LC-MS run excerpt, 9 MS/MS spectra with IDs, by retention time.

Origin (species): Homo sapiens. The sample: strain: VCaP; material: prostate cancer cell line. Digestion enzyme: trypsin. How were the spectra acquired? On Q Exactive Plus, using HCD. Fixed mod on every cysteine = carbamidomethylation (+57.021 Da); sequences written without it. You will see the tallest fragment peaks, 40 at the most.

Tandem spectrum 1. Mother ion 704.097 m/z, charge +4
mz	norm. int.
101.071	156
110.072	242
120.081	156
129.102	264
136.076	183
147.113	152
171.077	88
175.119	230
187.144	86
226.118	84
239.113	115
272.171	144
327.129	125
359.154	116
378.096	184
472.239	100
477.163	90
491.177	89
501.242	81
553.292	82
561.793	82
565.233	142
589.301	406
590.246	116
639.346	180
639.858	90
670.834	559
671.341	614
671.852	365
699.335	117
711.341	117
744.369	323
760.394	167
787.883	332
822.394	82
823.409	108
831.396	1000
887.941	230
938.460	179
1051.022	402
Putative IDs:
1) ESQTHKPQTLSSFYSSSRPTTASQR with an M+2 precursor, probability 90%
Share of listed intensity explained: 71%
Backbone bonds with an ion: 11 of 24
Ions assigned: immonium Q at 101.071, immonium H at 110.072, immonium F at 120.081, immonium Y at 136.076, y1 at 175.119, PQ internal at 226.118, TH internal at 239.113, b3-H2O at 327.129, b5-H2O at 565.233, y11 2+ at 589.301, y12 2+ at 670.834, y24 4+ at 671.341, prec-NH3 4+ at 699.335, b6 at 711.341, y13 2+ at 744.369, y7 at 760.394, y14 2+ at 787.883, y15-H2O 2+ at 822.394, y15 2+ at 831.396, y16 2+ at 887.941, y17 2+ at 938.460, y19 2+ at 1051.022

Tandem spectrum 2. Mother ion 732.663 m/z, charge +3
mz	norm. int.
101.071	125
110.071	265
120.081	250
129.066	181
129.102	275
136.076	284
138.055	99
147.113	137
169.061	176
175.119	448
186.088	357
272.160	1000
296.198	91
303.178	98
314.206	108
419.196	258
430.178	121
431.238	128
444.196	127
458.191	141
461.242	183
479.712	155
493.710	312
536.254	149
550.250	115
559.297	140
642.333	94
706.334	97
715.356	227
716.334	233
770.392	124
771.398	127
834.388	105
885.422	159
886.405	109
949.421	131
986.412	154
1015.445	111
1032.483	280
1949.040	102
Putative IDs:
1) GQYEHYHAIFDQM[Oxidation]QQQR with an M+1 precursor, probability 99%
Share of listed intensity explained: 53%
Backbone bonds with an ion: 11 of 16
Ions assigned: immonium Q at 101.071, immonium H at 110.071, immonium F at 120.081, immonium Y at 136.076, b2-NH3 at 169.061, y1 at 175.119, b2 at 186.088, y2 at 303.178, y3 at 431.238, b7 2+ at 458.191, b8 2+ at 493.710, b9 2+ at 550.250, y4 at 559.297, y5-CH4SO at 642.333, y5 at 706.334, y6-CH4SO at 770.392, y6-CH4SO 13C at 771.398, y6 at 834.388, y7-CH4SO at 885.422, y7 at 949.421, b8 at 986.412, y8-CH4SO at 1032.483

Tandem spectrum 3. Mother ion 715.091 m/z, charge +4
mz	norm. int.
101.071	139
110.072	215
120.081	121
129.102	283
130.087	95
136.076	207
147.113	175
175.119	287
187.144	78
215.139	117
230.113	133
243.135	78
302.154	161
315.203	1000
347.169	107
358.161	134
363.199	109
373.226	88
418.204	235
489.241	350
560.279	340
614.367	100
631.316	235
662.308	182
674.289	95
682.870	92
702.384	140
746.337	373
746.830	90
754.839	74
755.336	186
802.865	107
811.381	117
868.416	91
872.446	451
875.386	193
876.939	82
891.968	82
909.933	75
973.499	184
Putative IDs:
1) QQM[Oxidation]LHAQTFHSNSLLTQEDAAAAGDR with an M+1 precursor, probability 90%
Share of listed intensity explained: 46%
Backbone bonds with an ion: 8 of 25
Ions assigned: a1 at 101.071, immonium H at 110.072, immonium F at 120.081, y1 at 175.119, LT-CO internal at 187.144, LT internal at 215.139, QT internal at 230.113, y3 at 347.169, y4 at 418.204, y5 at 489.241, y6 at 560.279, y7 at 631.316, y8 at 746.337, b13-H2O 2+ at 754.839, b13-NH3 2+ at 755.336, b14-H2O 2+ at 811.381, b15-NH3 2+ at 868.416, y9 at 875.386

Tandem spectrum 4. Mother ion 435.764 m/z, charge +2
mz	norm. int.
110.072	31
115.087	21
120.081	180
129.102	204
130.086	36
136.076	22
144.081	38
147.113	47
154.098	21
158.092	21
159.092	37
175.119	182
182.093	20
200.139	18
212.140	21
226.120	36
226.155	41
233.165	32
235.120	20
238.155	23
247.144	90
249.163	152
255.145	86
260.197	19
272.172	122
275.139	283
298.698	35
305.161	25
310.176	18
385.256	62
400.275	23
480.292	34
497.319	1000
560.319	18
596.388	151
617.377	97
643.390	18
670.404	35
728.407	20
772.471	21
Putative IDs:
1) [Formyl]-FVVPKPR, probability 85%
Share of listed intensity explained: 71%
Backbone bonds with an ion: 4 of 6
Ions assigned: immonium F at 120.081, y1-NH3 at 158.092, y1 at 175.119, PK internal at 226.155, a2 at 247.144, y4 2+ at 249.163, y2-NH3 at 255.145, y2 at 272.172, b2 at 275.139, y5 2+ at 298.698, y4-NH3 at 480.292, y4 at 497.319, y5 at 596.388

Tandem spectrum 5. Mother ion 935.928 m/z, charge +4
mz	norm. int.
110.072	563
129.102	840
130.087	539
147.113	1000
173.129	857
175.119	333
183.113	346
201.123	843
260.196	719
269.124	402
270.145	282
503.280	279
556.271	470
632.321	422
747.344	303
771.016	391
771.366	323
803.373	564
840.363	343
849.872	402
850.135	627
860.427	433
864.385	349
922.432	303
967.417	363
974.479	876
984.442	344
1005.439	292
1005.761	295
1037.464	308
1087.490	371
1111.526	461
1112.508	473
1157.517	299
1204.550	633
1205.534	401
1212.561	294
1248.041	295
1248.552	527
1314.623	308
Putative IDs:
1) ISSGPGNLDM[Oxidation]WASPHTDNSSEINTTHNLDENELK with an M+1 precursor, probability 85%
Share of listed intensity explained: 70%
Backbone bonds with an ion: 15 of 33
Ions assigned: immonium H at 110.072, y1-H2O at 129.102, y1-NH3 at 130.087, y1 at 147.113, a2 at 173.129, b2-H2O at 183.113, b2 at 201.123, y2 at 260.196, PGN internal at 269.124, b3-H2O at 270.145, y4 at 503.280, y9 2+ at 556.271, y5 at 632.321, y6 at 747.344, y20 3+ at 771.016, y21 3+ at 803.373, y7 at 860.427, y16 2+ at 922.432, y8 at 974.479, y26 3+ at 1005.439, y19 2+ at 1087.490, y9 at 1111.526, y21 2+ at 1204.550, b23-NH3 2+ at 1205.534, y10 at 1212.561

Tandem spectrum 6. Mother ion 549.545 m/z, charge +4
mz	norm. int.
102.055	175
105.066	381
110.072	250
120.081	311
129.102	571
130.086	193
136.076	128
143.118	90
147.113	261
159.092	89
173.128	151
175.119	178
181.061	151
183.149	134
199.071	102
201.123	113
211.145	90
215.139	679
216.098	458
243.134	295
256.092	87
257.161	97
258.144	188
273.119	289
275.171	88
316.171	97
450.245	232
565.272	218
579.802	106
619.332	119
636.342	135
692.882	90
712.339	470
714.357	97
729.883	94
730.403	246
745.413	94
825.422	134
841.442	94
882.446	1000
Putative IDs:
1) LEPPLWHAEFTKEELVQK with an M+1 precursor, probability 90%
Share of listed intensity explained: 39%
Backbone bonds with an ion: 5 of 17
Ions assigned: immonium E at 102.055, immonium H at 110.072, immonium F at 120.081, y1-H2O at 129.102, y1-NH3 at 130.086, y1 at 147.113, immonium W at 159.092, a2 at 215.139, b2 at 243.134, y2-H2O at 257.161, y2-NH3 at 258.144, y2 at 275.171, y12 2+ at 729.883, y6 at 745.413

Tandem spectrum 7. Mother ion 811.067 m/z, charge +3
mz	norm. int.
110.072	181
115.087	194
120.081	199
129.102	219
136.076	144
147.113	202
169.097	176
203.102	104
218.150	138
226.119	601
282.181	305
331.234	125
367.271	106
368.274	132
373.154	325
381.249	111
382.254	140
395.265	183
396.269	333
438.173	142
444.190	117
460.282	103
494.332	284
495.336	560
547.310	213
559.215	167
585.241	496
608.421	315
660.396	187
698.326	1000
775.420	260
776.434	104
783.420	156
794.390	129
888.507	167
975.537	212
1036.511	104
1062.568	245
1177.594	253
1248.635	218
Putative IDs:
1) N[Deamidated]GQHFIIPQM[Oxidation]ADSSLDLSELAK, probability 90%
Share of listed intensity explained: 62%
Backbone bonds with an ion: 14 of 21
Ions assigned: immonium H at 110.072, immonium F at 120.081, y1-H2O at 129.102, y1 at 147.113, y2 at 218.150, PQ internal at 226.119, y3 at 331.234, PQM[Oxidation] internal at 373.154, b4 at 438.173, PQM[Oxidation]A internal at 444.190, y5 at 547.310, PQM[Oxidation]AD internal at 559.215, b5 at 585.241, y6 at 660.396, b6 at 698.326, y7 at 775.420, b7-NH3 at 794.390, y8 at 888.507, y9 at 975.537, y10 at 1062.568, y11 at 1177.594, y12 at 1248.635

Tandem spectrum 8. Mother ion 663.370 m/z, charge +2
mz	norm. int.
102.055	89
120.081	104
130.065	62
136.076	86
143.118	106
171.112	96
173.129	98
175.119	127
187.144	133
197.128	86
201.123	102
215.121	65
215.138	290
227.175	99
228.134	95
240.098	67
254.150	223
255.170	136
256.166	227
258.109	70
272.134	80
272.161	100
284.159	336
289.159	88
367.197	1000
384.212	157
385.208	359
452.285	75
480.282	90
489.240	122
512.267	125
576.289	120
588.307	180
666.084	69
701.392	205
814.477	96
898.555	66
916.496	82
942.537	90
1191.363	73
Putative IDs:
1) [Formyl]-LLEQILVAENR, probability 90%
Share of listed intensity explained: 27%
Backbone bonds with an ion: 8 of 10
Ions assigned: immonium E at 102.055, y1 at 175.119, a2 at 227.175, b2 at 255.170, y2-NH3 at 272.134, y2 at 289.159, b3 at 384.212, y4 at 489.240, b4 at 512.267, y5 at 588.307, y6 at 701.392, y7 at 814.477, y8 at 942.537

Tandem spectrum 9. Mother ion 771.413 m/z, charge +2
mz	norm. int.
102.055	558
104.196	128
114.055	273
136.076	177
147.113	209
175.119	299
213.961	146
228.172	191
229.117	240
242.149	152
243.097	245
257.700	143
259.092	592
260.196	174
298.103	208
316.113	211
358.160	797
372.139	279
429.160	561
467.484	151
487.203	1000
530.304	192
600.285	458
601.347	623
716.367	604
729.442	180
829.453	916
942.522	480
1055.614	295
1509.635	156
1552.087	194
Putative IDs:
1) [Formyl]-SLEELLLDANQLR, probability 85%
Share of listed intensity explained: 62%
Backbone bonds with an ion: 9 of 12
Ions assigned: immonium E at 102.055, y1 at 175.119, b2 at 229.117, QL internal at 242.149, EE internal at 259.092, b3 at 358.160, b4 at 487.203, y4 at 530.304, b5 at 600.285, y5 at 601.347, y6 at 716.367, y7 at 829.453, y9 at 1055.614